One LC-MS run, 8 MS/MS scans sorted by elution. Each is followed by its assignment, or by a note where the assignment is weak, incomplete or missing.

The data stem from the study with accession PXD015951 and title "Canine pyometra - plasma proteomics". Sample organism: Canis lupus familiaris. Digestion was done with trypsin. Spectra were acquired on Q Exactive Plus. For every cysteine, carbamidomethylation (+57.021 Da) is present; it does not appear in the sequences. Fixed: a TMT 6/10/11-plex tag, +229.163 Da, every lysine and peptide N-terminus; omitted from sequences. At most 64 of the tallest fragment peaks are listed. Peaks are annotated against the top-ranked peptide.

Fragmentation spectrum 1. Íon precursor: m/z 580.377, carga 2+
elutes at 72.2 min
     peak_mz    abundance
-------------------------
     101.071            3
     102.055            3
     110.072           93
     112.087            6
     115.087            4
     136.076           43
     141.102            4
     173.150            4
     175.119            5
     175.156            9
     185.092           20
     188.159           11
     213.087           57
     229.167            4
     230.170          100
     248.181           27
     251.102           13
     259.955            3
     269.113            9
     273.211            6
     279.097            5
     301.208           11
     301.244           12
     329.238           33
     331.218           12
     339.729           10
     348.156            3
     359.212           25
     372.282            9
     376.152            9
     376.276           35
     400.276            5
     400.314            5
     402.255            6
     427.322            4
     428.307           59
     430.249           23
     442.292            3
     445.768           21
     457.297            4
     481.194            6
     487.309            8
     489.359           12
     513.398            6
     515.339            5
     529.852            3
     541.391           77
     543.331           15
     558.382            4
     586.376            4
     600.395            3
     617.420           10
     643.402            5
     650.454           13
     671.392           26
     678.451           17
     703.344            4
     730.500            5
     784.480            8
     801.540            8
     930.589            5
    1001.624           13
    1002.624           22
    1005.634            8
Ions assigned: 376.276 -> y1 +K | 617.420 -> y4 +AVA | 730.500 -> y5 +I | 801.540 -> y6 +A | 359.212 -> b1 +E | 430.249 -> b2 +A | 543.331 -> b3 +I | 784.480 -> b6 +AVA | 600.395 -> y4-NH3 | 331.218 -> a1 | 402.255 -> a2 | 515.339 -> a3 | 102.055 -> immonium E | 230.170 -> tag ion
ID: EAIAVAK 0.35

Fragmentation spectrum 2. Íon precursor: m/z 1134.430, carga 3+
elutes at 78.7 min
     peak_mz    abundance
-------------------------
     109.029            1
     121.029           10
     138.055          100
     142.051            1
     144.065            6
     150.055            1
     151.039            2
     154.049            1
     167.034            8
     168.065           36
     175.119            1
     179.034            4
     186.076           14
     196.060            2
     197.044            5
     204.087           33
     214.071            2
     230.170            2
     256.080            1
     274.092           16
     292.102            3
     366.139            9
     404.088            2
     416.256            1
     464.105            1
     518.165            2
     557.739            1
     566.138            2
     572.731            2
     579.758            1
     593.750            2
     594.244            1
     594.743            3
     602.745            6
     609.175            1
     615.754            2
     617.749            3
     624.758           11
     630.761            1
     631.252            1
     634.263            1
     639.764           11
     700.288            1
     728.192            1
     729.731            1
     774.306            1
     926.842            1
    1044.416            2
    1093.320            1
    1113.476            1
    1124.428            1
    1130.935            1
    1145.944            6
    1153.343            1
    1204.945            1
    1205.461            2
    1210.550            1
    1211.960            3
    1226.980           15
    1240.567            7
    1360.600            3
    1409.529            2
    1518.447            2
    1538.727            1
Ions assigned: no assignments
ID: unknown

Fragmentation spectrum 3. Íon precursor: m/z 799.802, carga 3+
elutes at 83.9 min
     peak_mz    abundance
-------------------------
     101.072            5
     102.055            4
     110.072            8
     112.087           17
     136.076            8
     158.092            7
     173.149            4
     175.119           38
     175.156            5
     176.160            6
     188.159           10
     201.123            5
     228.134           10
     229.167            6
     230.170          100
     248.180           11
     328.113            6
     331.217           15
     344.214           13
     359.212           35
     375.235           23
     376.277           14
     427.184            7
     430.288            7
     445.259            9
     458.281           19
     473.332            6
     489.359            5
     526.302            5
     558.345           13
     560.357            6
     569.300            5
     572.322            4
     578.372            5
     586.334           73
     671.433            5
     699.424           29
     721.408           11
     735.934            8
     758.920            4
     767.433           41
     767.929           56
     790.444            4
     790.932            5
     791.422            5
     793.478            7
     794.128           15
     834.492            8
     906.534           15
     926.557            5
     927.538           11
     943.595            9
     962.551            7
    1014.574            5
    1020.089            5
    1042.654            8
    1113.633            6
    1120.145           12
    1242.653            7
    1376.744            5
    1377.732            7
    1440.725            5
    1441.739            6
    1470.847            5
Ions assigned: no assignments
ID: unknown

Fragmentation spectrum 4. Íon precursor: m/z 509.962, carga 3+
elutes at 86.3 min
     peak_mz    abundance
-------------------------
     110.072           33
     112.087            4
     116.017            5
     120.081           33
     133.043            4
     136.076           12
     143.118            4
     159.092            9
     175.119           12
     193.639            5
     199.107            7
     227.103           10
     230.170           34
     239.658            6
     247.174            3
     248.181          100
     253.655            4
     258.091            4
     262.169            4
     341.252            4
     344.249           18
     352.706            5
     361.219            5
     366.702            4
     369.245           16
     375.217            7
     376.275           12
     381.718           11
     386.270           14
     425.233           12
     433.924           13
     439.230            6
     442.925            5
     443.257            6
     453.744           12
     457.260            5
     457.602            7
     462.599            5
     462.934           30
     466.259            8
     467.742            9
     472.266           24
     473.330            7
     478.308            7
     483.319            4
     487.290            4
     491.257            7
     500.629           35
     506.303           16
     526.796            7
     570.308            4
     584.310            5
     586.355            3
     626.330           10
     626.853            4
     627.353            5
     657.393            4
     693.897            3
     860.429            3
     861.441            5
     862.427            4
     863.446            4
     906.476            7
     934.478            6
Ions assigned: no assignments
ID: not identified

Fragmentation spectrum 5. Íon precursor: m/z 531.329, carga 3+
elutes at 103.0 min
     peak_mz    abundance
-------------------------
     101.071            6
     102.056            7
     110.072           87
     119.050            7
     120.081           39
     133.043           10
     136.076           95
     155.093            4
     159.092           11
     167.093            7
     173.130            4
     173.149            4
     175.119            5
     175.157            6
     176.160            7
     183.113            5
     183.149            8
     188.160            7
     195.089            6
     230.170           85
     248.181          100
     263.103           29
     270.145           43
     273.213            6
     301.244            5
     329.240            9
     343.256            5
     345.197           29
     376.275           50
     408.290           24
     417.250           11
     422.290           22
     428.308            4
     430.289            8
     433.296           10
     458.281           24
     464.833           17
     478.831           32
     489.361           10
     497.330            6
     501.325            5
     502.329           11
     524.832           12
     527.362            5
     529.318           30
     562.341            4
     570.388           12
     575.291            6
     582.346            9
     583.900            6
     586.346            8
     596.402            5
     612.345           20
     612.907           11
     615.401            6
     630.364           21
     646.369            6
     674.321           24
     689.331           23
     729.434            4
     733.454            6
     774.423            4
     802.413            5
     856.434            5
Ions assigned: no assignments
ID: none found

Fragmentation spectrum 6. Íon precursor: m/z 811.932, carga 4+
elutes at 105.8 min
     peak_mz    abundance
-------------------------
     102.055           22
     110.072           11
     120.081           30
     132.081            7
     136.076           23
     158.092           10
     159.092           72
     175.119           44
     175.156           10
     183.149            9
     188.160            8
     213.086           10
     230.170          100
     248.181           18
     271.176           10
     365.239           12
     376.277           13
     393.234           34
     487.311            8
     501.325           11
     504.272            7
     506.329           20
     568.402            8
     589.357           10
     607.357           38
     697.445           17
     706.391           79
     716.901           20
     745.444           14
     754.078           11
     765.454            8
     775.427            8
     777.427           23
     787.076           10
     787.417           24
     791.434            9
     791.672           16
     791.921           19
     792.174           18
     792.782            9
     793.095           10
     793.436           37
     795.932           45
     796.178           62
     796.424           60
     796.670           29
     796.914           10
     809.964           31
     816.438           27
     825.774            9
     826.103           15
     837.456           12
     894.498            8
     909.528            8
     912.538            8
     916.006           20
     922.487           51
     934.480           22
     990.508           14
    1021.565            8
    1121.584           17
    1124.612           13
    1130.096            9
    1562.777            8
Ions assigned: 175.119 -> y1 +R | 706.391 -> y6 | 777.427 -> y7 +A | 393.234 -> b1 +Y | 922.487 -> b5 | 745.444 -> b8 2+ +PLK | 809.964 -> b9 2+ +E | 916.006 -> b11 2+ +PD | 158.092 -> y1-NH3 | 271.176 -> y2-NH3 | 589.357 -> b3-H2O | 775.427 -> b4-H2O | 365.239 -> a1 | 213.086 -> internal PD | 568.402 -> internal PLK | 697.445 -> internal EPLK | 909.528 -> internal PLKEPD | 102.055 -> immonium E | 120.081 -> immonium F | 136.076 -> immonium Y | 159.092 -> immonium W | 230.170 -> tag ion
ID: YLTWEPLKEPDQTNM[+15.9949]FAVTSMLR 0.90

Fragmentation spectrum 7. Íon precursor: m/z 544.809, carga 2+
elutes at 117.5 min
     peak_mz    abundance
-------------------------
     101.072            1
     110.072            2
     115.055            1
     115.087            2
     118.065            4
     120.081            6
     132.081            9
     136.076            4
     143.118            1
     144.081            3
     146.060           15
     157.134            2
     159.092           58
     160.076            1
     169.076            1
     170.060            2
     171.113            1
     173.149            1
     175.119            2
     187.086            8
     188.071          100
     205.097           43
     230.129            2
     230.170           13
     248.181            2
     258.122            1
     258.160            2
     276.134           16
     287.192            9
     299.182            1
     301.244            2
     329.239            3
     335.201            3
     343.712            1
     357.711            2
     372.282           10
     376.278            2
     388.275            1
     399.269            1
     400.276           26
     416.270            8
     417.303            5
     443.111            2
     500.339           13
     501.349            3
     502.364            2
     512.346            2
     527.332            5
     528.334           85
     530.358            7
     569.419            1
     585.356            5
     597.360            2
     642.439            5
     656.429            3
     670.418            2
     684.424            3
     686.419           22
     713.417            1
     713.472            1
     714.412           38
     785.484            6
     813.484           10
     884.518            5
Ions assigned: no assignments
ID: unassigned

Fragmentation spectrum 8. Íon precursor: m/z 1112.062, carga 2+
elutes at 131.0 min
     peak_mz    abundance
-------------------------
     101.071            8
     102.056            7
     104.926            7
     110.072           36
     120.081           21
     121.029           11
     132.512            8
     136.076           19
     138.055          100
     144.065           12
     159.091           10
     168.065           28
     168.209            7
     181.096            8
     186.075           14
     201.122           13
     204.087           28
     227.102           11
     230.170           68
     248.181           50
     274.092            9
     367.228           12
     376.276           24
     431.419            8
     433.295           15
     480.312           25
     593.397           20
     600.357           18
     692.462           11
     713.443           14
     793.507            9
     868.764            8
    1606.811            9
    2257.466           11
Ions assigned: no assignments
ID: unknown